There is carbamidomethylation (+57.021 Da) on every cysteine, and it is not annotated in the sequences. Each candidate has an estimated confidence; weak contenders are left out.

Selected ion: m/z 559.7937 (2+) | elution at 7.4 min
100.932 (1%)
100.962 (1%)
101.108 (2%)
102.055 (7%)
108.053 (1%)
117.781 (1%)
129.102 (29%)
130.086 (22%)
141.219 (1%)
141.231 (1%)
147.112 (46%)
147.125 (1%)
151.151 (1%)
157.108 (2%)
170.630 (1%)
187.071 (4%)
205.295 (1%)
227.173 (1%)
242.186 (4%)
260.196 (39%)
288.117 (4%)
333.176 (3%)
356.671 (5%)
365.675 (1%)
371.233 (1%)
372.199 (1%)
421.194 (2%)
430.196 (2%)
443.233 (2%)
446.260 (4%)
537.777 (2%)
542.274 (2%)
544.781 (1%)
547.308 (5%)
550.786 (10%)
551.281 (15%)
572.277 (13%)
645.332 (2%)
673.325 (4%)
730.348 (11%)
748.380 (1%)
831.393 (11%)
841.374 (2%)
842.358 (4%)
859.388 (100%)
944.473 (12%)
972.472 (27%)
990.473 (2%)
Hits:
#1 TNNNKTDAIK - 0.65
#2 TNNNKTADIK - 0.25
Two adjacent residues could be the other way round.
Ions assigned, taking the likeliest candidate:
147.112 y1
260.196 y2
446.260 y4
547.308 y5
572.277 b5
673.325 b6
859.388 b8
430.196 b8++
972.472 b9
129.102 y1-H2O
130.086 y1-NH3
242.186 y2-H2O
841.374 b8-H2O
842.358 b8-NH3
421.194 b8-H2O++
645.332 a6
831.393 a8
944.473 a9
550.786 prec-H2O++
551.281 prec-NH3++
187.071 int DA
288.117 int TDA
101.108 K immonium

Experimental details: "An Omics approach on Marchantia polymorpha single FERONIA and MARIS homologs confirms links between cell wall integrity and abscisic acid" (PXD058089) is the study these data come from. The sample was taken from Marchantia polymorpha. Recorded for this sample: run type: fraction series; material: thallus with rhizoids; pooled conditions: Tak-1, Tak-2, Mpfer-1, Mpmri-1; extract: strong cation exchange fractionation; fraction: SCX fraction 7. Digestion: trypsin. The instrument was Q Exactive Plus, and the fragmentation method was HCD.